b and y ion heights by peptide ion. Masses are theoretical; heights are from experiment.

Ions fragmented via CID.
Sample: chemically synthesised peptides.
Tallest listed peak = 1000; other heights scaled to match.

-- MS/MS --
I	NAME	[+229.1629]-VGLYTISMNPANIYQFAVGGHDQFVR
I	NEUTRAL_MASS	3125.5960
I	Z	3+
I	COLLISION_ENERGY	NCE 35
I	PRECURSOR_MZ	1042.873
1918.96 | 15 y17
1894.99 | 15 b15
1766.93 | 76 b14
1750.87 | 45 y15
1636.82 | 30 y14
1603.87 | 121 b13
1523.74 | 303 y13
1490.79 | 106 b12
1476.75 | 136 b25(2+)
1427.22 | 45 b24(2+)
1399.69 | 121 y25(2+)
1376.74 | 167 b11
1371.18 | 61 y24(2+)
1360.68 | 151 y12
1353.68 | 30 b23(2+)
1314.64 | 61 y23(2+)
1305.71 | 45 b10
1289.65 | 136 b22(2+)
1232.62 | 394 y11
1232.14 | 61 b21(2+)
1208.65 | 727 b9
1182.58 | 76 y21(2+)
1126.04 | 45 y20(2+)
1094.61 | 151 b8
1085.55 | 364 y10
1082.52 | 61 y19(2+)
1014.51 | 591 y9
963.57 | 227 b7
959.98 | 151 y17(2+)
915.44 | 1000 y8
911.46 | 76 y16(2+)
876.54 | 455 b6
875.94 | 182 y15(2+)
858.42 | 318 y7
818.92 | 45 y14(2+)
801.40 | 182 y6
763.46 | 227 b5
762.37 | 151 y13(2+)
680.84 | 121 y12(2+)
664.34 | 121 y5
662.41 | 121 b4
616.81 | 30 y11(2+)
549.31 | 182 y4
543.28 | 91 y10(2+)
507.76 | 30 y9(2+)
499.34 | 91 b3
458.23 | 30 y8(2+)
429.71 | 45 y7(2+)
421.26 | 30 y3
401.20 | 15 y6(2+)
386.26 | 30 b2
329.24 | 15 b1

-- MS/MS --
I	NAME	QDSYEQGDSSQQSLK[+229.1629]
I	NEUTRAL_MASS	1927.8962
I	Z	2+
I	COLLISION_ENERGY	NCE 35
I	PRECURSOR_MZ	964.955
1685.82 | 20 y13
1598.79 | 30 y12
1553.64 | 110 b14
1440.55 | 30 b13
1435.72 | 190 y11
1353.52 | 120 b12
1306.68 | 460 y10
1225.46 | 50 b11
1178.62 | 1000 y9
1121.60 | 210 y8
1097.40 | 30 b10
1010.37 | 40 b9
1006.57 | 720 y7
923.34 | 210 b8
919.54 | 450 y6
900.93 | 160 y14(2+)
843.41 | 240 y13(2+)
832.51 | 270 y5
808.31 | 30 b7
799.90 | 120 y12(2+)
751.29 | 90 b6
718.36 | 110 y11(2+)
704.45 | 460 y4
653.84 | 160 y10(2+)
623.23 | 80 b5
589.81 | 70 y9(2+)
576.39 | 590 y3
494.19 | 20 b4
489.36 | 240 y2
376.28 | 540 y1
331.12 | 20 b3

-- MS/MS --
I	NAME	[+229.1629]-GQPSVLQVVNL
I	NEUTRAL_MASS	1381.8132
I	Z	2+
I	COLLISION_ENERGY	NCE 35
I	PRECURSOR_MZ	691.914
1137.68 | 1000 b9
1038.61 | 824 b8
968.58 | 176 y9
939.55 | 824 b7
811.49 | 530 b6
698.40 | 471 b5
599.34 | 176 b4
572.34 | 294 y5
444.28 | 176 y4
415.25 | 353 b2
345.21 | 176 y3
246.14 | 235 y2

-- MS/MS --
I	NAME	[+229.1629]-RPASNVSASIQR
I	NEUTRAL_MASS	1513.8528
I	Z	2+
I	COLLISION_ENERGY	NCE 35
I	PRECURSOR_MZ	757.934
1340.75 | 190 b11
1212.69 | 70 b10
1129.60 | 1000 y11
1099.61 | 60 b9
1032.54 | 20 y10
1012.57 | 50 b8
961.51 | 30 y9
941.54 | 20 b7
874.47 | 30 y8
854.50 | 40 b6
670.88 | 360 b11(2+)
661.36 | 50 y6
641.39 | 20 b4
606.85 | 80 b10(2+)
574.33 | 30 y5
565.30 | 10 y11(2+)
554.36 | 20 b3
550.31 | 140 b9(2+)
506.79 | 40 b8(2+)
503.29 | 30 y4
471.27 | 10 b7(2+)
416.26 | 10 y3
386.27 | 300 b1
303.18 | 10 y2

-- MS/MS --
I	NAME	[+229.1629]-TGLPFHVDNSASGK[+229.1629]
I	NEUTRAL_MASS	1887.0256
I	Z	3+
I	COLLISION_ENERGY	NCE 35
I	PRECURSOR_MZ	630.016
1006.54 | 195 y8
907.47 | 585 y7
882.50 | 146 b6
792.44 | 390 y6
779.41 | 49 y13(2+)
756.89 | 293 b13(2+)
750.90 | 122 y12(2+)
745.44 | 610 b5
728.38 | 317 b12(2+)
694.36 | 195 y11(2+)
684.86 | 146 b11(2+)
678.40 | 317 y5
649.34 | 537 b10(2+)
645.84 | 73 y10(2+)
605.82 | 1000 b9(2+)
598.38 | 561 b4
591.37 | 610 y4
572.30 | 293 y9(2+)
548.80 | 854 b8(2+)
520.33 | 756 y3
503.77 | 49 y8(2+)
501.32 | 317 b3
491.29 | 610 b7(2+)
441.76 | 780 b6(2+)
433.30 | 537 y2
388.24 | 73 b2
376.28 | 512 y1
339.70 | 24 y5(2+)
331.22 | 49 b1

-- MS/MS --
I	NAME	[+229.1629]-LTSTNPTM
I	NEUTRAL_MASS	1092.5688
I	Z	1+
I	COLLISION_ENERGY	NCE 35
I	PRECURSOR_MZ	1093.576
944.53 | 260 b7
843.48 | 80 b6
751.33 | 30 y7
746.42 | 1000 b5
632.38 | 190 b4
531.33 | 100 b3
444.30 | 90 b2
348.16 | 10 y3
343.25 | 60 b1

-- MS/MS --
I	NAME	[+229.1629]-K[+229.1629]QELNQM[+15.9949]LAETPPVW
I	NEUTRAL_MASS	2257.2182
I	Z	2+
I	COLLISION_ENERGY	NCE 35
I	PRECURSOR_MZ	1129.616
1760.96 | 910 b11
1659.91 | 270 b10
1530.87 | 130 b9
1459.83 | 110 b8
1346.75 | 50 b7
1199.71 | 70 b6
1071.66 | 70 b5
1027.57 | 300 b14(2+)
978.04 | 40 b13(2+)
957.61 | 60 b4
929.51 | 80 b12(2+)
912.48 | 10 y8
880.98 | 1000 b11(2+)
844.53 | 60 b3
830.46 | 320 b10(2+)
799.40 | 70 y7
765.94 | 140 b9(2+)
730.42 | 140 b8(2+)
715.49 | 20 b2
673.88 | 80 b7(2+)
599.32 | 110 y5
587.43 | 30 b1
498.27 | 960 y4
401.22 | 40 y3

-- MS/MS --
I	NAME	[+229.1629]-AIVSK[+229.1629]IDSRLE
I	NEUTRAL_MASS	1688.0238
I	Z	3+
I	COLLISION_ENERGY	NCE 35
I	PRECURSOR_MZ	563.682
694.92 | 60 y10(2+)
638.38 | 40 y9(2+)
636.90 | 20 b8(2+)
619.30 | 10 y5
593.38 | 1000 b7(2+)
588.84 | 20 y8(2+)
545.33 | 20 y7(2+)
535.87 | 70 b6(2+)
513.36 | 20 b3
504.28 | 660 y4
479.33 | 60 b5(2+)
414.29 | 40 b2
301.21 | 30 b1
261.14 | 10 y2

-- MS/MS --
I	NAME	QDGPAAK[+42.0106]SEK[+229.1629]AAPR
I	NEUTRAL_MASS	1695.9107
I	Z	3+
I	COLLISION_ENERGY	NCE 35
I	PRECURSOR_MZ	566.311
900.55 | 10 y6
797.38 | 30 b8
784.93 | 120 y13(2+)
771.50 | 140 y5
761.91 | 140 b13(2+)
727.42 | 710 y12(2+)
713.38 | 140 b12(2+)
710.35 | 40 b7
698.91 | 370 y11(2+)
677.86 | 70 b11(2+)
650.38 | 80 y10(2+)
642.34 | 20 b10(2+)
614.86 | 910 y9(2+)
579.35 | 1000 y8(2+)
540.24 | 280 b6
494.29 | 610 y7(2+)
469.20 | 30 b5
463.71 | 40 b9(2+)
450.78 | 240 y6(2+)
414.25 | 160 y4
399.19 | 30 b8(2+)
398.17 | 40 b4
386.26 | 180 y5(2+)
343.21 | 200 y3
301.11 | 70 b3
272.17 | 520 y2
244.09 | 50 b2
175.12 | 70 y1

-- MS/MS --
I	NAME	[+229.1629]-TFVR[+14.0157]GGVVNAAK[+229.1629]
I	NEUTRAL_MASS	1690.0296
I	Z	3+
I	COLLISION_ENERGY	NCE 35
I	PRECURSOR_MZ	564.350
1315.77 | 80 b11
1244.73 | 40 b10
1173.69 | 20 b9
1059.65 | 70 b8
960.58 | 60 b7
944.57 | 240 y8
887.55 | 60 y7
830.53 | 220 y6
747.47 | 50 b4
731.46 | 1000 y5
680.92 | 410 y11(2+)
658.39 | 370 b11(2+)
632.39 | 770 y4
622.87 | 530 b10(2+)
607.38 | 150 y10(2+)
587.35 | 700 b9(2+)
577.35 | 260 b3
557.85 | 420 y9(2+)
530.33 | 270 b8(2+)
518.35 | 620 y3
480.80 | 340 b7(2+)
478.29 | 220 b2
472.79 | 300 y8(2+)
447.31 | 750 y2
444.28 | 90 y7(2+)
431.26 | 70 b6(2+)
415.77 | 50 y6(2+)
402.75 | 100 b5(2+)
376.28 | 550 y1
374.24 | 180 b4(2+)
366.23 | 130 y5(2+)
331.22 | 110 b1
259.68 | 20 y3(2+)
188.64 | 40 y1(2+)

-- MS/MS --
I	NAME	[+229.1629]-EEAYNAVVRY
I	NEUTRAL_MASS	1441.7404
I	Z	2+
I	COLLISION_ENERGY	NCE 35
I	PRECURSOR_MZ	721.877
1105.57 | 300 b8
1084.54 | 470 y9
1006.50 | 610 b7
955.50 | 610 y8
907.44 | 760 b6
884.46 | 260 y7
836.40 | 400 b5
631.34 | 1000 b9(2+)
607.36 | 120 y5
559.29 | 500 b3
536.32 | 80 y4
488.26 | 560 b2
437.25 | 50 y3
359.21 | 270 b1
338.18 | 80 y2
304.18 | 10 y5(2+)

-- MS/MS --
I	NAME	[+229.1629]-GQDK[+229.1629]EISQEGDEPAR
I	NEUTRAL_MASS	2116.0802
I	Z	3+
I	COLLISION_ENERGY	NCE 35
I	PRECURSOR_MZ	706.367
1129.66 | 10 b6
1101.52 | 50 y10
1016.58 | 10 b5
988.43 | 70 y9
971.99 | 110 b14(2+)
936.47 | 10 b13(2+)
915.96 | 10 y14(2+)
901.40 | 20 y8
887.54 | 340 b4
851.93 | 30 y13(2+)
823.43 | 1000 b11(2+)
794.41 | 350 y12(2+)
773.34 | 30 y7
765.91 | 40 b10(2+)
737.40 | 130 b9(2+)
672.88 | 110 b8(2+)
644.30 | 80 y6
608.85 | 50 b7(2+)
587.28 | 10 y5
565.33 | 110 b6(2+)
551.26 | 40 y10(2+)
530.28 | 240 b3
508.79 | 150 b5(2+)
494.72 | 60 y9(2+)
472.25 | 330 y4
444.27 | 20 b4(2+)
415.25 | 20 b2
343.21 | 160 y3

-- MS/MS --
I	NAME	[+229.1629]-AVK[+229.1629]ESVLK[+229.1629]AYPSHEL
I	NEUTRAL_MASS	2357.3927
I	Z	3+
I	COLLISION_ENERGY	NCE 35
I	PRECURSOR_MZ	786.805
1472.83 | 10 y11
1286.73 | 20 y9
1185.76 | 10 b7
1173.65 | 20 y8
1072.68 | 20 b6
1049.64 | 40 b13(2+)
1029.60 | 30 y14(2+)
981.11 | 120 b12(2+)
973.61 | 10 b5
937.59 | 20 b11(2+)
889.06 | 1000 b10(2+)
886.58 | 20 b4
816.39 | 30 y7
807.53 | 380 b9(2+)
772.01 | 230 b8(2+)
757.53 | 40 b3
745.35 | 70 y6
736.92 | 80 y11(2+)
643.87 | 20 y9(2+)
593.38 | 280 b7(2+)
587.33 | 20 y8(2+)
582.29 | 210 y5
536.84 | 60 b6(2+)
487.31 | 40 b5(2+)
485.24 | 20 y4
443.79 | 40 b4(2+)
400.28 | 20 b2
398.20 | 40 y3
301.21 | 20 b1